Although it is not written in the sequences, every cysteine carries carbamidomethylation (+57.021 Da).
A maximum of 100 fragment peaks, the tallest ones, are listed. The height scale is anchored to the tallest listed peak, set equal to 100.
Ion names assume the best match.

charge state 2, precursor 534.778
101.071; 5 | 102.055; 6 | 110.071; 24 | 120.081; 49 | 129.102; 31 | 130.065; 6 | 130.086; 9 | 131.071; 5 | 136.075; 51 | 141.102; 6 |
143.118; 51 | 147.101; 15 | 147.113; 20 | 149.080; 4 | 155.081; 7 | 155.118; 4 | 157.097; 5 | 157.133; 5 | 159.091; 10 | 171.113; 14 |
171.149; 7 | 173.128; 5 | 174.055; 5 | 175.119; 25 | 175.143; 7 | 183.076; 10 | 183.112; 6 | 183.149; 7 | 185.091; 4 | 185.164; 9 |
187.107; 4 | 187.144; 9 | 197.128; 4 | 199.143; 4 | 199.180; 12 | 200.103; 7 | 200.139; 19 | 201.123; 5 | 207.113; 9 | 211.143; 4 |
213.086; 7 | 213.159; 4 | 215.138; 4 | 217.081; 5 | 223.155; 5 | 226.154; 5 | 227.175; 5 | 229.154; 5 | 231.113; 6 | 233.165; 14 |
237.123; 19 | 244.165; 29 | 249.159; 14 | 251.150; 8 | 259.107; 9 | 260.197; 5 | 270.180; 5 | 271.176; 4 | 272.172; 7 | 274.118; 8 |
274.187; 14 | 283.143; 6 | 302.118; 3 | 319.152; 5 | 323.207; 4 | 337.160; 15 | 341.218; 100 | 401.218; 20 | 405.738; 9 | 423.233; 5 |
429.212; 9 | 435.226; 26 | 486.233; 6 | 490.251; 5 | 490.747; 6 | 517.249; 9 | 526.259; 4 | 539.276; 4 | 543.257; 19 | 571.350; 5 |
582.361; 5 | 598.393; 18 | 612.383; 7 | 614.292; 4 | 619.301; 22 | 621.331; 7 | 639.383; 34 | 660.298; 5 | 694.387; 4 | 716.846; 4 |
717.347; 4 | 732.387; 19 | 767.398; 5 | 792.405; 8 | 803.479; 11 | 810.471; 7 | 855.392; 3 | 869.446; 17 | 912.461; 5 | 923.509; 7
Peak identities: 435.226: y7++, 175.119: y1, 110.071: imm(H), 619.301: y5, 732.387: y6, 869.446: y7, 337.160: b3, 274.187: y2, 183.076: b2-NH3, 200.103: b2, 102.055: imm(E), 490.747: y8-NH3++, 101.071: imm(Q), 319.152: b3-H2O, 490.251: y8-H2O++, 526.259: p-NH3++
First choice: AQHLSEEVR
Confidence in the match: 98%
Calculated mass: 1067.5360 Da
Bond coverage: 5 of 8
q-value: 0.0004
Cleavage: one end was not made by the enzyme

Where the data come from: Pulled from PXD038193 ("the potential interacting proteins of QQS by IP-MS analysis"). The sample was sourced from Arabidopsis thaliana. Sample details: material: anthers; time: flower stage 12-15; genotype: QQS overexpression (35S:QQS-GFP); extract: anti-GFP immunoprecipitation. Digest: trypsin. Acquisition: HCD on LTQ.